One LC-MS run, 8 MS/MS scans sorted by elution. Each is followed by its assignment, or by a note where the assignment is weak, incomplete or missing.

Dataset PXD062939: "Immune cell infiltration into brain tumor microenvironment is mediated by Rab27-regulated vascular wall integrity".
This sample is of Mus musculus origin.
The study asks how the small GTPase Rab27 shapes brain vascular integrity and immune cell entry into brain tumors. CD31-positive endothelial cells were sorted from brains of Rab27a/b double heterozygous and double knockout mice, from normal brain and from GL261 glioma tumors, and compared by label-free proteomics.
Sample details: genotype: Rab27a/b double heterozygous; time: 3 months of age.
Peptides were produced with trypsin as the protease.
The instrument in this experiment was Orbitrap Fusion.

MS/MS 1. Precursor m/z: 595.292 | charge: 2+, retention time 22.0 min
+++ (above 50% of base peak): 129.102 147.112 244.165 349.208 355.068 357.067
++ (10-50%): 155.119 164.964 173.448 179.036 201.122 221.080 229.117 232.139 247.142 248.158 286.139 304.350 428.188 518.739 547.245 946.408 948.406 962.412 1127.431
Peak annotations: 244.165 y2, 129.102 y1-18, 147.112 y1, 948.406 y8, 946.408 b8
Suggested sequence: KIAELC[+58.0055]DDPK - 90%

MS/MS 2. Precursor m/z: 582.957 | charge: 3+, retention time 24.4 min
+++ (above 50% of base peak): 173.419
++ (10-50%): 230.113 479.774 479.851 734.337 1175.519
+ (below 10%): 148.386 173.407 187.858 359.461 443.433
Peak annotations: 734.337 y6, 1175.519 y10, 230.113 b2
Suggested sequence: TQTLKPTQDPTEC[+58.0055]VK - 60%

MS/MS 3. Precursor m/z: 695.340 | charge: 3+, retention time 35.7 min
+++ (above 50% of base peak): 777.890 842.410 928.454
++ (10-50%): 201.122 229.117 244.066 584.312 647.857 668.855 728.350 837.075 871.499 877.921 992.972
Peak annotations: 928.454 y16^2, 777.890 y13^2, 842.410 y14^2, 229.117 b2, 728.350 y12^2, 877.921 y15^2, 201.122 a2, 992.972 y17^2, 584.312 y5, 647.857 y11^2
Suggested sequence: VETAEVC[+58.0055]SRPQELPQSPR - 90%

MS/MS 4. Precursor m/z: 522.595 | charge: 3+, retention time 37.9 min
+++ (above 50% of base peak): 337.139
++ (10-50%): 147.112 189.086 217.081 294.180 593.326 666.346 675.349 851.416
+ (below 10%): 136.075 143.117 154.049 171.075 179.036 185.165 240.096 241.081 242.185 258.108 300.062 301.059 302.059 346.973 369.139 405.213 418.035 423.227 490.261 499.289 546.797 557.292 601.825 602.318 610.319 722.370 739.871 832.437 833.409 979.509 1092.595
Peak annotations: 189.086 a2, 294.180 y2, 217.081 b2, 851.416 y7, 666.346 y11-18^2, 147.112 y1, 675.349 y11^2, 593.326 y5, 979.509 y8, 722.370 y6, 405.213 y3-18, 258.108 int. EQ, 602.318 y10-17^2, 490.261 y8^2, 833.409 y7-18, 1092.595 y9, 601.825 y10-18^2, 423.227 y3, 739.871 y12^2, 240.096 int. EQ-18, 546.797 y9^2, 242.185 int. LK, 499.289 int. EQLK
Suggested sequence: SEEQLKEEGIEFK - 99%

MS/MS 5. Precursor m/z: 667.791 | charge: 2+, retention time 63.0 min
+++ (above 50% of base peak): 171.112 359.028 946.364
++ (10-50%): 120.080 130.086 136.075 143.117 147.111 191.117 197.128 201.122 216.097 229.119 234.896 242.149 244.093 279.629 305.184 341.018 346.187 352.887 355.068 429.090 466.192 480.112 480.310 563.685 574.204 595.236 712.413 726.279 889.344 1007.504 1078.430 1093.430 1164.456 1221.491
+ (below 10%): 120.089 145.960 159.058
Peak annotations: 946.364 y8, 171.112 b2, 1221.491 y11, 726.279 y6, 1093.430 y9, 120.080 imm(F), 242.149 b3, 889.344 y7, 201.122 y2-17, 595.236 y5, 466.192 y4, 305.184 y3, 136.075 imm(Y), 1164.456 y10, 147.111 y1, 143.117 a2, 130.086 y1-17
Suggested sequence: IGAFGYMEC[+58.0055]SAK - 90%

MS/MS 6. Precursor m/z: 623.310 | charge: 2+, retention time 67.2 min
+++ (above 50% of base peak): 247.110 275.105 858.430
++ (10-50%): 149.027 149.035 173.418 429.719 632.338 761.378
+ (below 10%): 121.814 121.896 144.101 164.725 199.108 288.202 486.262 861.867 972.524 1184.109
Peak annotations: 858.430 y8, 247.110 a2, 275.105 b2, 429.719 y8^2, 632.338 y6, 761.378 y7, 486.262 y9^2, 288.202 y2
Suggested sequence: C[+58.0055]LLPEGASELR - 90%

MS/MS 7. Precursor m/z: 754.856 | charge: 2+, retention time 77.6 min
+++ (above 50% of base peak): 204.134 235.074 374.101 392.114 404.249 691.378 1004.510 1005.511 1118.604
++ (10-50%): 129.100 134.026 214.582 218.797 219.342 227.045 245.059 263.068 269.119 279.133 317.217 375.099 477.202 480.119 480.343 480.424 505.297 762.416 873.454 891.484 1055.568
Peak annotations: 374.101 b3-18, 691.378 y6, 1004.510 y9, 392.114 b3, 204.134 y2, 235.074 a2, 404.249 y4, 505.297 y5, 245.059 b2-18, 762.416 y7, 263.068 b2, 317.217 y3, 873.454 y8-17, 134.026 a1, 129.100 y1-18
Suggested sequence: C[+58.0055]TELNQAWTSLGK - 90%

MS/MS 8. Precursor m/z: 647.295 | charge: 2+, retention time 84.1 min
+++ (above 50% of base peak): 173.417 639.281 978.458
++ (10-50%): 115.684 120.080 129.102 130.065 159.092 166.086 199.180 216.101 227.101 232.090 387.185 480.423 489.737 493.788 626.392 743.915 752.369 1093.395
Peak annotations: 978.458 y8, 639.281 y5, 489.737 y8^2, 120.080 imm(F), 752.369 b6, 159.092 imm(W), 129.102 y1-18
Suggested sequence: WEPELPSC[+58.0055]FK - 90%